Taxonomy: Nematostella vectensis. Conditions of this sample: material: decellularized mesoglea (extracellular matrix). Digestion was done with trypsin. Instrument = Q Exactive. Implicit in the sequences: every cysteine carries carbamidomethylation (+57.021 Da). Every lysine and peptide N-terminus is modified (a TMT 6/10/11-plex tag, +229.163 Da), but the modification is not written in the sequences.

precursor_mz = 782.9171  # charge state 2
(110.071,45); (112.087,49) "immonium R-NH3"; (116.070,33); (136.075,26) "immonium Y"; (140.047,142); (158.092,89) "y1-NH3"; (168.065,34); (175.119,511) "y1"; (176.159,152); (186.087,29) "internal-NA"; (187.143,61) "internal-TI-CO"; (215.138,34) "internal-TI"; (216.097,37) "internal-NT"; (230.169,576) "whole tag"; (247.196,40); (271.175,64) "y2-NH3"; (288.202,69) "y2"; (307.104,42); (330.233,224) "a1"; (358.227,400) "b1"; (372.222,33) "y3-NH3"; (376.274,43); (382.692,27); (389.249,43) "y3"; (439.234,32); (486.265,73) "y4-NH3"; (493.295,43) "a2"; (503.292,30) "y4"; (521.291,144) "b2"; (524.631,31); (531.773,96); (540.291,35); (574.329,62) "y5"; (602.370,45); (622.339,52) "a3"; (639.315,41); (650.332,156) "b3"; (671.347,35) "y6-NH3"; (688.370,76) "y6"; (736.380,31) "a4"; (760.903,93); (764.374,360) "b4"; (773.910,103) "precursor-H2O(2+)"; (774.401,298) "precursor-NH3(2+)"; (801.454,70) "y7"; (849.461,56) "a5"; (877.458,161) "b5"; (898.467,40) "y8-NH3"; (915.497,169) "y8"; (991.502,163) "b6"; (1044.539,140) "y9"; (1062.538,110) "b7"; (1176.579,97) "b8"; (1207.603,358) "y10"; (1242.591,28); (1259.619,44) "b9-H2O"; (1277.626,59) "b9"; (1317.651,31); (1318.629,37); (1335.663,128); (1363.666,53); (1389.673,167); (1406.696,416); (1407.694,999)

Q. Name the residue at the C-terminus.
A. R, arginine.

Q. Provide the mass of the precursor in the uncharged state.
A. It comes to 1563.820 Da, via (m/z − 1.00728) × 2.

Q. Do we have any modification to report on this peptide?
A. Modifications to report: none.

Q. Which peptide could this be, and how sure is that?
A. QYENINANTIR
Reliability: 0.99

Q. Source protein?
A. Uncharacterized protein (NEMVEDRAFT_v1g107943, A7S7M6), residues 88 to 98 (other genes whose proteins hold it: 1).

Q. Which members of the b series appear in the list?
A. b1, b2, b3, b4, b5, b6, b7, b8 and b9.

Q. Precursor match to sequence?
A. The calculated value is m/z 782.9177, and the resulting error is -0.7 ppm.